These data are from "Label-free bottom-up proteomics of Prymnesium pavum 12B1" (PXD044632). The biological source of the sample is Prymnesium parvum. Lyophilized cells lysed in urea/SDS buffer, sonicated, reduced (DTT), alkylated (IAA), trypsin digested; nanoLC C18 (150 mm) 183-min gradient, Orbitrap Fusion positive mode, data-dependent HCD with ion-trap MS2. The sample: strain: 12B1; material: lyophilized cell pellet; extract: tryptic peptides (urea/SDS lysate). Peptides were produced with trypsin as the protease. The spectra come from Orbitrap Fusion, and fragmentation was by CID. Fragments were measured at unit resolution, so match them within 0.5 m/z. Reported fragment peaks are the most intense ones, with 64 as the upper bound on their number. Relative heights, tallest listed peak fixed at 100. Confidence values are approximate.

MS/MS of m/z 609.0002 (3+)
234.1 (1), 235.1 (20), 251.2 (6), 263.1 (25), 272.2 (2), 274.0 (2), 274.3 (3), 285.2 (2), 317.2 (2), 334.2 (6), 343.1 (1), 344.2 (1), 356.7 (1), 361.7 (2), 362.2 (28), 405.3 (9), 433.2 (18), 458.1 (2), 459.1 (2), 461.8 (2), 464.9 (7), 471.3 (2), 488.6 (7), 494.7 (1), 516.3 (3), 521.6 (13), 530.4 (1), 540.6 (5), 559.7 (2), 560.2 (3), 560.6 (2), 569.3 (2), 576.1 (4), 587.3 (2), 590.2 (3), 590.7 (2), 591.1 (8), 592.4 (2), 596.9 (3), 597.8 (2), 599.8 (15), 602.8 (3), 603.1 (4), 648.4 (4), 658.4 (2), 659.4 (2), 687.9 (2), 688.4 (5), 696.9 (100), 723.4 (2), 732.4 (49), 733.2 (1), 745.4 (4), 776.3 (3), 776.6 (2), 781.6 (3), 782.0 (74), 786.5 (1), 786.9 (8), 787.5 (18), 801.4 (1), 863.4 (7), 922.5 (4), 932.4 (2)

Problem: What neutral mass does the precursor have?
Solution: 1823.979 Da; that is (m/z − 1.00728) times 3.

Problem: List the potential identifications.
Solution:
1) VYVAPSASKPITHAEVR (confidence 99%)

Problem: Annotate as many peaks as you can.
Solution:
  696.9 y13^2
  782.0 y15^2
  732.4 y14^2
  362.2 b3
  263.1 b2
  235.1 a2
  433.2 b4
  521.6 y15^3
  405.3 a4
  863.4 y16^2
  334.2 a3
  688.4 b7
  648.4 y12^2
  922.5 y8
  274.3 y2

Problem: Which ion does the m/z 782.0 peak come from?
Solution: The peak at m/z 782.0 belongs to y15^2, i.e. the last 15 residues (VAPSASKPITHAEVR), charge 2+.

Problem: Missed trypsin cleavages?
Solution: There are none.